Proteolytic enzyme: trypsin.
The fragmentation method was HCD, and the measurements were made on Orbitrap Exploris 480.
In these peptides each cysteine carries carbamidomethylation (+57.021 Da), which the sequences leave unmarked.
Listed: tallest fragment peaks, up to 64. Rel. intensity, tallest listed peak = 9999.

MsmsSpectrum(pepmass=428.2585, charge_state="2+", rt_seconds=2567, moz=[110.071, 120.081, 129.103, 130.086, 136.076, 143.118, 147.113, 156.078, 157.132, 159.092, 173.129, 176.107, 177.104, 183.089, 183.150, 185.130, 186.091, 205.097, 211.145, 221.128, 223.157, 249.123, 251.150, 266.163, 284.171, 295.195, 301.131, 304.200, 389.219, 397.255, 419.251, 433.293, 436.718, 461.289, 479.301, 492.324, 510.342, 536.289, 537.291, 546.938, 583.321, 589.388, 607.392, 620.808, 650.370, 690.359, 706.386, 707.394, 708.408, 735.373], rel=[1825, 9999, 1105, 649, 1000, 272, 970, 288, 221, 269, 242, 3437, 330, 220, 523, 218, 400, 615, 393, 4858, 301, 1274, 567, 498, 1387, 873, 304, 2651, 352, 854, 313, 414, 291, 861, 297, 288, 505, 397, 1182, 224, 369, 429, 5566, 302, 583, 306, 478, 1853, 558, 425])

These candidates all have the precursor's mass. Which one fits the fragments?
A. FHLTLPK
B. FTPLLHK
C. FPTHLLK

FTPLLHK, listed as B.

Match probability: 0.98
Peak identities: [(110.07, "imm H"), (120.08, "imm F"), (129.10, "y1-H2O+"), (130.09, "y1-NH3+"), (147.11, "y1+"), (183.15, "internal-PL-CO"), (211.15, "internal-PL"), (221.13, "a2+"), (223.16, "internal-LH-CO"), (249.12, "b2+"), (251.15, "internal-LH"), (266.16, "y2-H2O+"), (284.17, "y2+"), (304.20, "y5++"), (397.26, "y3+"), (419.25, "prec-H2O++"), (461.29, "internal-PLLH"), (510.34, "y4+"), (607.39, "y5+")]